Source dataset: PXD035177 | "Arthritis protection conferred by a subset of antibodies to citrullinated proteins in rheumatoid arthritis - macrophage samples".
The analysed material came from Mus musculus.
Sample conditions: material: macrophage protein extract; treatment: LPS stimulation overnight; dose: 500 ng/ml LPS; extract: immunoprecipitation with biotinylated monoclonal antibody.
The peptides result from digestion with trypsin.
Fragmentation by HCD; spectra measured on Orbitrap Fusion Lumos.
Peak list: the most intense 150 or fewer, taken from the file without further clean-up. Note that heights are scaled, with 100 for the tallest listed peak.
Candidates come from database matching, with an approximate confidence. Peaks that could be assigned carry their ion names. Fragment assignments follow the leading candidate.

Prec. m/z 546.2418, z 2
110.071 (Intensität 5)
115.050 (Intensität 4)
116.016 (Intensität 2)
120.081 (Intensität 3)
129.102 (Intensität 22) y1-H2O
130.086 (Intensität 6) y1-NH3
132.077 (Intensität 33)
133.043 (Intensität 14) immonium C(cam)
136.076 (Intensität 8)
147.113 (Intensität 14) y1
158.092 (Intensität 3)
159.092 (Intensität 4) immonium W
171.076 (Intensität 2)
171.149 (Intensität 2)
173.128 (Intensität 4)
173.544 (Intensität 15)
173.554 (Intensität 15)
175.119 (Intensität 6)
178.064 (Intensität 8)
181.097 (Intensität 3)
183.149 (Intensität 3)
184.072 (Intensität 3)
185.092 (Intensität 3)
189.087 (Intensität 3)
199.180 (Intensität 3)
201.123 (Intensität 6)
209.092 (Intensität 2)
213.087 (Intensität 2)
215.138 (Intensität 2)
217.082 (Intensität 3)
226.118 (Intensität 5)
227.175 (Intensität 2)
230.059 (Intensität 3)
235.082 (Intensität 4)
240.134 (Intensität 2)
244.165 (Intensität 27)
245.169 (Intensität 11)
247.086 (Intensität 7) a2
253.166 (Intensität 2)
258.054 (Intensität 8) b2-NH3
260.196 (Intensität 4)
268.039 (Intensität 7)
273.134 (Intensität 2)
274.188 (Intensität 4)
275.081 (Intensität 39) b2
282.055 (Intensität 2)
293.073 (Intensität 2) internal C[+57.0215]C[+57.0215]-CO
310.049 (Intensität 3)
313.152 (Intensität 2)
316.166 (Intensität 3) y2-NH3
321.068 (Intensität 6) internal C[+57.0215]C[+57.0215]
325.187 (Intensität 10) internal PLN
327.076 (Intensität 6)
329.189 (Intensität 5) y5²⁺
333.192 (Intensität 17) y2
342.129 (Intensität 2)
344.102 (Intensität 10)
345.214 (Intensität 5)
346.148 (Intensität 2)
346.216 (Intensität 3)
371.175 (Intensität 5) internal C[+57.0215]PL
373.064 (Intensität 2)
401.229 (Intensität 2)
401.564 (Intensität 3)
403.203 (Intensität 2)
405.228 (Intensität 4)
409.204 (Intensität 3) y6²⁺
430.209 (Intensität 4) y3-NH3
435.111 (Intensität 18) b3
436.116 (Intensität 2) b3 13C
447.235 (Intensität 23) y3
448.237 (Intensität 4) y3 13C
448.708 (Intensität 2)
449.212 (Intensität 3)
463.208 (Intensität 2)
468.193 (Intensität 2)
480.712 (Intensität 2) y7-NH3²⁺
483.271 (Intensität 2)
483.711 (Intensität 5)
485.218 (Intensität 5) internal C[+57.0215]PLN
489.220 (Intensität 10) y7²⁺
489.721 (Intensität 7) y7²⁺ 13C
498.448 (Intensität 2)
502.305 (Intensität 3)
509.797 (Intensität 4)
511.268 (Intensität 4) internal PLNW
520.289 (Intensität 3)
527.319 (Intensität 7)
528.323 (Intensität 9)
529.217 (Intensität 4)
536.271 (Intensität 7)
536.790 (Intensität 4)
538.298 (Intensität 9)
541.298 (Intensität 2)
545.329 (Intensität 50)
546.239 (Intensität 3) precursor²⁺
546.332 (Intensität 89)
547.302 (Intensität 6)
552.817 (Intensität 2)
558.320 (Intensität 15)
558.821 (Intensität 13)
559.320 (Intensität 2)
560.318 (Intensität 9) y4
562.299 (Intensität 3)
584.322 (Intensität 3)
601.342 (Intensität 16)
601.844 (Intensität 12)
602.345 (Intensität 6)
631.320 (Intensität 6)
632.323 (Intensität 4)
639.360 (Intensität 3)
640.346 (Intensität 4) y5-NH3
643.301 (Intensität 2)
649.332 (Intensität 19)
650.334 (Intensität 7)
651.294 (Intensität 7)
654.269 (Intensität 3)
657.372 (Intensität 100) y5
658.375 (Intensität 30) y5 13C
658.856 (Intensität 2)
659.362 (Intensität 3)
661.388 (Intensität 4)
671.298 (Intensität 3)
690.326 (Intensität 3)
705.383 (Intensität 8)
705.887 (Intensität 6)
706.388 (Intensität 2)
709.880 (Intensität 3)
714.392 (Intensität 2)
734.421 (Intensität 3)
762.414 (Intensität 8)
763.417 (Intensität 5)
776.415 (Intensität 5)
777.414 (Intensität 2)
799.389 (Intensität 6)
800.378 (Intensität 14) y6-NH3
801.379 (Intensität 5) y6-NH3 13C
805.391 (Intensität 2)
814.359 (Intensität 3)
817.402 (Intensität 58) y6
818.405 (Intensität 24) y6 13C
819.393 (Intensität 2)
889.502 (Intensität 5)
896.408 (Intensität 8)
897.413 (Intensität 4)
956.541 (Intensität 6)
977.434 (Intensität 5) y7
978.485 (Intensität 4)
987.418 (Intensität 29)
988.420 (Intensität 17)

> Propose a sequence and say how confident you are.
NC[+57.0215]C[+57.0215]PLNWK, 99%